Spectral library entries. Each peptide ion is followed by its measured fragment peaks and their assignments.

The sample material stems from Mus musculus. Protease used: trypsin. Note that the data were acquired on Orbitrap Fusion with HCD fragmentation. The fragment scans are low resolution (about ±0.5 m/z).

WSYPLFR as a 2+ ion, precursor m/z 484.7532
130.11:0.24;
132.14:0.14;
136.13:0.24 "imm(Y)";
159.08:0.66;
170.08:0.23;
175.17:0.15 "y1";
201.19:0.09;
229.16:0.08;
256.11:0.09 "b2-H2O";
257.10:0.19 "b2-NH3";
266.83:0.31 "y4++";
274.15:0.11 "b2";
305.19:0.06 "y2-NH3";
322.25:0.08 "y2";
348.37:0.05 "y5++";
364.19:0.05;
374.24:0.05;
392.19:0.14;
419.29:0.05 "b3-H2O";
435.32:0.12 "y3";
467.37:0.07;
476.47:0.07;
515.33:0.10 "y4-NH3";
516.34:0.06;
517.23:0.03;
527.49:0.06;
532.34:1.00 "y4";
533.33:0.39 "y4 13C";
668.47:0.05;
669.41:0.02;
677.46:0.02 "y5-H2O";
678.40:0.03 "y5-NH3";
695.43:0.44 "y5";
696.38:0.24 "y5 13C";
742.38:0.04;
764.36:0.03 "y6-H2O";
765.42:0.03;
782.45:0.66 "y6";
783.46:0.43 "y6 13C";
792.40:0.03;
819.44:0.02;
820.48:0.03;
822.43:0.04;
823.44:0.02;
837.45:0.06;
838.41:0.05
Estimated probability: 0.99

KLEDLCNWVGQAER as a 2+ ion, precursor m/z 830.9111
129.16:1.00;
130.10:0.16;
131.11:0.22;
136.11:0.18;
159.02:0.30 "imm(W)";
175.10:0.38 "y1";
201.17:0.14;
224.22:0.10 "b2-H2O";
228.15:0.22;
242.16:0.25 "b2";
246.08:0.13;
299.14:0.15;
304.19:0.11 "y2";
353.19:0.12 "b3-H2O";
357.21:0.09 "y3-H2O";
358.19:0.16 "y3-NH3";
371.23:0.24 "b3";
375.22:0.18 "y3";
440.25:0.12;
468.33:0.11 "b4-H2O";
469.34:0.11;
486.32:0.31 "b4";
503.33:0.12 "y4";
560.32:0.75 "y5";
561.38:0.09 "y5 13C";
571.34:0.14 "a5";
599.40:0.18 "b5";
636.31:0.14;
659.37:0.41 "y6";
660.37:0.13 "y6 13C";
666.58:0.11;
685.46:0.19 "b6-NH3";
698.06:0.10;
702.38:0.12 "b6";
751.02:0.09;
781.42:0.13;
795.51:0.12;
798.65:0.39;
799.47:0.16;
821.78:0.20 "parent-H2O++";
822.65:0.58;
845.44:0.36 "y7";
910.69:0.43;
911.51:0.22;
926.59:0.14;
953.83:0.20;
954.86:0.17;
959.46:0.40 "y8";
1006.21:0.25;
1045.59:0.14;
1062.46:0.76 "y9";
1063.48:0.46 "y9 13C";
1087.17:0.21;
1088.11:0.17;
1101.58:0.20 "b9";
1102.56:0.13 "b9 13C";
1175.59:0.54 "y10";
1176.57:0.28 "y10 13C";
1194.53:0.10;
1195.56:0.09;
1290.58:0.41 "y11";
1291.59:0.26 "y11 13C";
1419.66:0.48 "y12";
1420.73:0.26 "y12 13C"
Estimated probability: 0.99

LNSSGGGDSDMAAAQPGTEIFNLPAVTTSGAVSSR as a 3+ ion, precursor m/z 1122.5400
169.09:0.04;
175.07:0.03;
228.14:0.03 "b2";
256.13:0.04;
262.14:0.05 "y2";
268.19:0.03;
349.23:0.08 "y3";
367.20:0.06;
385.20:0.12 "b4-NH3";
448.24:0.03 "y4";
470.41:0.04;
496.33:0.04;
498.29:0.06 "b6-H2O";
567.05:0.18 "y12++";
568.02:0.05;
576.33:0.08 "y6";
617.37:0.04;
628.34:0.05;
645.38:0.05 "y7-H2O";
646.33:0.04;
663.39:0.08 "y7";
664.36:0.03 "y7 13C";
742.38:0.04;
743.45:0.04;
759.42:0.10;
760.42:0.06;
764.45:0.08 "y8";
855.57:0.05;
865.43:0.26 "y9";
866.47:0.12 "y9 13C";
872.50:0.25 "b10-H2O";
873.51:0.19;
874.51:0.06;
941.52:0.06;
944.68:0.05;
964.56:0.11 "y10";
965.56:0.05 "y10 13C";
983.53:0.06;
994.59:0.08;
1002.90:0.32 "y20++";
1003.72:0.18;
1035.69:0.07 "y11";
1057.77:0.09 "y21-H2O++";
1092.32:0.07 "b12";
1093.33:0.06 "b12 13C";
1118.64:0.07;
1132.62:1.00 "y12";
1133.62:0.72 "y12 13C";
1134.65:0.27;
1172.63:0.16;
1217.58:0.05 "b14-NH3";
1234.54:0.07 "b14";
1235.61:0.05 "b14 13C";
1245.75:0.08 "y13";
1246.71:0.06 "y13 13C";
1249.86:0.05;
1345.54:0.07 "b15-NH3";
1359.82:0.11 "y14";
1360.84:0.08 "y14 13C";
1362.60:0.12 "b15";
1363.56:0.11 "b15 13C";
1364.57:0.06;
1506.82:0.04 "y15";
1507.80:0.03 "y15 13C"
Estimated probability: 0.99

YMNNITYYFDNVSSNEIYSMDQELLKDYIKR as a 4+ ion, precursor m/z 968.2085
129.16:0.05;
136.10:0.19 "imm(Y)";
147.10:0.07;
175.08:0.09 "y1";
219.13:0.06;
230.07:0.06;
246.17:0.06;
267.04:0.11 "a2";
268.14:0.05;
295.07:0.08 "b2";
311.10:0.05;
377.12:0.07;
418.14:0.06;
426.22:0.05;
472.29:0.16;
473.22:0.09;
474.26:0.05;
523.18:0.05 "b4";
540.21:0.05;
579.32:0.09 "y4";
591.23:0.05;
608.33:0.06 "a5";
636.30:0.17 "b5";
637.22:0.05 "b5 13C";
653.54:0.06 "y10++";
694.41:0.07 "y5";
711.16:0.07;
719.40:0.06 "b6-H2O";
720.41:0.05;
769.49:0.07;
776.64:0.09 "y12++";
781.45:0.06;
804.44:0.06 "y6-H2O";
820.08:0.28 "y13++";
821.08:0.10;
822.41:0.10 "y6";
882.39:0.06 "b7-H2O";
883.39:0.10 "b7-NH3";
900.35:0.10 "b7";
901.67:0.67 "y14++";
902.57:0.25;
958.22:0.36 "y15++";
959.16:0.15;
1022.70:0.15 "y16++";
1023.70:0.10;
1063.59:0.09 "b8";
1071.66:0.08;
1079.86:0.23 "y17++";
1080.82:0.10;
1123.37:0.37 "y18++";
1124.31:0.13;
1157.94:0.15;
1158.93:0.13;
1166.86:1.00 "y19++";
1167.74:0.70;
1216.40:0.21 "y20++ or b20-H2O++";
1217.31:0.09;
1221.76:0.05;
1273.39:0.08 "y21++";
1293.36:0.09;
1305.71:0.07 "y10";
1322.96:0.05;
1330.96:0.11 "y22++";
1331.82:0.07
Estimated probability: 0.99